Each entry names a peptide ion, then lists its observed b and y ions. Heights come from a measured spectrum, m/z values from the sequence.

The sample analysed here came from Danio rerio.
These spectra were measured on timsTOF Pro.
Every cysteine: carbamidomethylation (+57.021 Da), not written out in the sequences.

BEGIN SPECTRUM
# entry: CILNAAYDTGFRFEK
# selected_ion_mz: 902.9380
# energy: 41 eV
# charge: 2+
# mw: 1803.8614
# MZ;Height;Ion
274.122;999;b(2)
387.206;859;b(3)
1162.553;564;y(9)
1304.627;536;y(11)
643.323;514;b(6)
501.249;447;b(4)
884.462;435;y(7)
579.325;324;y(4)
783.415;290;y(6)
806.387;285;b(7)
1382.652;257;b(12)
1418.670;195;y(12)
572.286;190;b(5)
999.489;184;y(8)
423.224;156;y(3)
726.393;156;y(5)
1233.590;134;y(10)
276.155;128;y(2)
1531.754;123;y(13)
1022.461;112;b(9)
1226.551;112;b(11)
921.413;61;b(8)
END SPECTRUM

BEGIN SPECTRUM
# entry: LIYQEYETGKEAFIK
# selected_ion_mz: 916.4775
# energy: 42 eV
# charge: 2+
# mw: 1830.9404
# MZ;Height;Ion
260.197;999;y(2)
478.302;657;y(4)
607.345;657;y(5)
407.265;618;y(3)
1314.658;618;y(11)
735.440;513;y(6)
518.297;500;b(4)
792.461;447;y(7)
390.239;421;b(3)
893.509;368;y(8)
647.340;342;b(5)
1572.758;250;b(13)
1040.494;237;b(8)
810.403;197;b(6)
1185.615;171;y(10)
1225.610;158;b(10)
939.446;118;b(7)
1022.552;118;y(9)
END SPECTRUM

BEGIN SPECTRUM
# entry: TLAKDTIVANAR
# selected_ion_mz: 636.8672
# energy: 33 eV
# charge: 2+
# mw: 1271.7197
# MZ;Height;Ion
859.463;999;y(8)
530.305;969;y(5)
744.436;349;y(7)
643.389;331;y(6)
529.298;319;b(5)
431.236;301;y(4)
215.139;283;b(2)
1027.578;277;b(10)
246.156;223;y(2)
414.271;180;b(4)
987.558;180;y(9)
360.199;144;y(3)
630.346;144;b(6)
1058.595;108;y(10)
743.430;66;b(7)
913.535;54;b(9)
END SPECTRUM

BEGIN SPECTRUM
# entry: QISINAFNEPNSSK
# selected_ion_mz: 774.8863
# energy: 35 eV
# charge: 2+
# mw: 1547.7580
# MZ;Height;Ion
775.358;999;y(7)
661.315;453;y(6)
329.182;403;b(3)
242.150;395;b(2)
532.273;386;y(5)
922.427;378;y(8)
774.414;369;b(7)
442.266;361;b(4)
1220.591;327;y(11)
321.177;302;y(3)
1114.553;277;b(10)
1228.596;252;b(11)
993.464;185;y(9)
556.309;176;b(5)
435.220;160;y(4)
627.346;151;b(6)
1107.506;92;y(10)
1307.623;84;y(12)
1402.660;84;b(13)
END SPECTRUM

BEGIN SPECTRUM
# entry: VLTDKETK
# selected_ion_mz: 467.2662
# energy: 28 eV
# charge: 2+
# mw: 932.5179
# MZ;Height;Ion
721.373;999;y(6)
505.298;319;y(4)
834.457;268;y(7)
620.325;225;y(5)
377.203;90;y(3)
686.372;40;b(6)
248.160;39;y(2)
213.160;32;b(2)
314.207;29;b(3)
429.234;24;b(4)
787.420;23;b(7)
557.329;10;b(5)
END SPECTRUM

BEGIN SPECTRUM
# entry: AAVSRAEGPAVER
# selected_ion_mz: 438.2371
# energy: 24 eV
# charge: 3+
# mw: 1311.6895
# MZ;Height;Ion
585.815;999;y(11)^2
536.281;593;y(10)^2
621.333;267;y(12)^2
474.267;114;y(4)
828.421;80;y(8)
628.341;79;y(6)
742.384;76;b(8)
403.230;74;y(3)
492.765;63;y(9)^2
685.363;57;b(7)
314.674;50;y(6)^2
757.384;49;y(7)
571.320;48;y(5)
286.164;45;y(5)^2
371.696;45;b(8)^2
556.320;28;b(6)
569.796;23;b(12)^2
485.283;19;b(5)
304.162;18;y(2)
910.474;10;b(10)
329.182;8;b(4)
839.437;8;b(9)
END SPECTRUM

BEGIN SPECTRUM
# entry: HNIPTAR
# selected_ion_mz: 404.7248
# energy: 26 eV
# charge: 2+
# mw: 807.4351
# MZ;Height;Ion
444.257;999;y(4)
557.341;893;y(5)
671.383;599;y(6)
347.204;329;y(3)
246.156;323;y(2)
252.109;323;b(2)
365.193;300;b(3)
563.294;141;b(5)
END SPECTRUM

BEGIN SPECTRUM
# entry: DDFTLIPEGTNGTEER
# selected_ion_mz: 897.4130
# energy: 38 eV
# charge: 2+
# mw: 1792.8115
# MZ;Height;Ion
1089.481;999;y(10)
479.177;702;b(4)
592.261;553;b(5)
534.252;446;y(4)
378.130;371;b(3)
1203.553;371;b(11)
304.162;330;y(2)
1202.565;297;y(11)
992.428;289;y(9)
806.364;281;y(7)
705.316;215;y(6)
591.273;190;y(5)
802.398;173;b(7)
863.385;173;y(8)
1089.510;173;b(10)
705.345;83;b(6)
1315.649;74;y(12)
END SPECTRUM

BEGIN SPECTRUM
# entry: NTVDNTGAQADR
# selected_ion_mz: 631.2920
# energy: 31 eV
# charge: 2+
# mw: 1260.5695
# MZ;Height;Ion
947.418;999;y(9)
617.300;754;y(6)
361.183;632;y(3)
560.279;622;y(5)
832.391;601;y(8)
544.236;571;b(5)
489.242;540;y(4)
1046.486;510;y(10)
718.348;469;y(7)
645.284;459;b(6)
315.166;245;b(3)
290.146;235;y(2)
430.193;122;b(4)
END SPECTRUM

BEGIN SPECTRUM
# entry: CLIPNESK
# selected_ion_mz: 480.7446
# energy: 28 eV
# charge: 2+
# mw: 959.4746
# MZ;Height;Ion
574.283;999;y(5)
274.122;234;b(2)
387.206;204;b(3)
477.230;165;y(4)
687.367;149;y(6)
363.187;135;y(3)
234.145;103;y(2)
484.259;48;b(4)
800.451;21;y(7)
END SPECTRUM

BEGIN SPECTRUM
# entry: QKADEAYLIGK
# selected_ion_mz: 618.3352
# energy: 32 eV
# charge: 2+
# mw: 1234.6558
# MZ;Height;Ion
1089.557;999;b(10)
430.302;819;y(4)
257.161;638;b(2)
572.267;638;b(5)
204.134;430;y(2)
979.509;389;y(9)
443.225;333;b(4)
643.305;305;b(6)
908.472;250;y(8)
317.218;180;y(3)
593.366;139;y(5)
793.445;139;y(7)
806.368;139;b(7)
664.403;125;y(6)
END SPECTRUM

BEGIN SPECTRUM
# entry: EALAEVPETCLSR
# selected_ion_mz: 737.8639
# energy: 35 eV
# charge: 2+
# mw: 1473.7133
# MZ;Height;Ion
514.251;999;b(5)
613.319;485;b(6)
535.266;437;y(4)
262.151;427;y(2)
862.409;417;y(7)
314.171;378;b(3)
765.356;281;y(6)
961.477;281;y(8)
710.372;233;b(7)
1090.520;204;y(9)
375.235;116;y(3)
1161.557;107;y(10)
385.208;87;b(4)
END SPECTRUM

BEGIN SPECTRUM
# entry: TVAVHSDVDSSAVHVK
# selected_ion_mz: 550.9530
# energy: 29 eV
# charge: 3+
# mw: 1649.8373
# MZ;Height;Ion
640.815;999;y(12)^2
725.868;500;y(14)^2
710.347;489;b(7)
383.240;448;y(3)
842.437;448;y(8)
553.346;411;y(5)
572.286;359;y(11)^2
462.725;302;b(9)^2
528.770;297;y(10)^2
277.176;281;y(5)^2
355.677;281;b(7)^2
320.692;265;y(6)^2
364.208;265;y(7)^2
482.309;265;y(4)
727.410;265;y(7)
506.241;229;b(10)^2
1056.532;224;y(10)
246.181;208;y(2)
421.722;203;y(8)^2
508.288;198;b(5)
924.442;177;b(9)
775.402;172;y(15)^2
595.320;166;b(6)
1143.564;146;y(11)
272.160;140;b(3)
371.229;120;b(4)
690.349;120;y(13)^2
640.378;109;y(6)
809.415;57;b(8)
941.505;57;y(9)
1011.474;47;b(10)
1379.691;47;y(13)
END SPECTRUM

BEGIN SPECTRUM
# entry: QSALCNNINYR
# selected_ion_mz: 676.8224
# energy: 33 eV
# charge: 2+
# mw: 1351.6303
# MZ;Height;Ion
452.225;999;y(3)
400.219;716;b(4)
287.135;635;b(3)
338.182;554;y(2)
793.395;472;y(6)
565.309;432;y(4)
679.352;338;y(5)
1137.547;324;y(9)
953.426;310;y(7)
1066.510;122;y(8)
END SPECTRUM